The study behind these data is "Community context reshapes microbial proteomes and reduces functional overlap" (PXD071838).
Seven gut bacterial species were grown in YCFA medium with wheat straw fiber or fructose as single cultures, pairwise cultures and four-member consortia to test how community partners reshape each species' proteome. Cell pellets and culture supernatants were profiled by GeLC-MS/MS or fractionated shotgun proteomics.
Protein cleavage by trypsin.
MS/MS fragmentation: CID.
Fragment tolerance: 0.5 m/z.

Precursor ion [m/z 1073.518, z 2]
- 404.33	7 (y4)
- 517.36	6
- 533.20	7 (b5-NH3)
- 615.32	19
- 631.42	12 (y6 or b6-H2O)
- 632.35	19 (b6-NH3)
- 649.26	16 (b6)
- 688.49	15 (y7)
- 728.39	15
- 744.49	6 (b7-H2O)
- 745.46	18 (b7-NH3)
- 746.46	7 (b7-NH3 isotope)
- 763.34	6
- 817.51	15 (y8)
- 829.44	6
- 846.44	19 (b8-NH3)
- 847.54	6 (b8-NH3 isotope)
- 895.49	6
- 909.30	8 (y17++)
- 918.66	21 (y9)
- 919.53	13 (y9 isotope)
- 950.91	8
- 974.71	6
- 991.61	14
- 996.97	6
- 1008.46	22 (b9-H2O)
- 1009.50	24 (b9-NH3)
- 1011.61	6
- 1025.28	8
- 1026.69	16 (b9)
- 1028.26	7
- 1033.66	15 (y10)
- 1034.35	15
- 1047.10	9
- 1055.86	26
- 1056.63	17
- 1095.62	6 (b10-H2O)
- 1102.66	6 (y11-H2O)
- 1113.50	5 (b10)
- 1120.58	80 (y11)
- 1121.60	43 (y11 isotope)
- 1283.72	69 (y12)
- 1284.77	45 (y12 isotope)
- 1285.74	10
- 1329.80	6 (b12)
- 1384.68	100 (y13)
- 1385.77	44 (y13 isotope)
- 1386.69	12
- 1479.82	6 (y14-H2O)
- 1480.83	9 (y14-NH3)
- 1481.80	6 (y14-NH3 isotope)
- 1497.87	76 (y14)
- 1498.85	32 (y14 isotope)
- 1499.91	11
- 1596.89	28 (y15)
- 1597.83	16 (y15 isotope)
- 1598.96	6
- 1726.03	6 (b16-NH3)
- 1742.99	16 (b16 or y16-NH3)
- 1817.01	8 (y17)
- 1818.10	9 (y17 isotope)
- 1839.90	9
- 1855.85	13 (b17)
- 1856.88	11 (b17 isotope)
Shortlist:
1. NNTGYVLTYSDTEGNIIGSK: 0.99
Modifications: none
Molecular formula: C92H144N24O35
Calculated mass: 2145.0226 Da
Explained intensity: 80%
Backbone bonds with an ion: 12 of 19
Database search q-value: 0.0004
Organism: Butyrivibrio fibrisolvens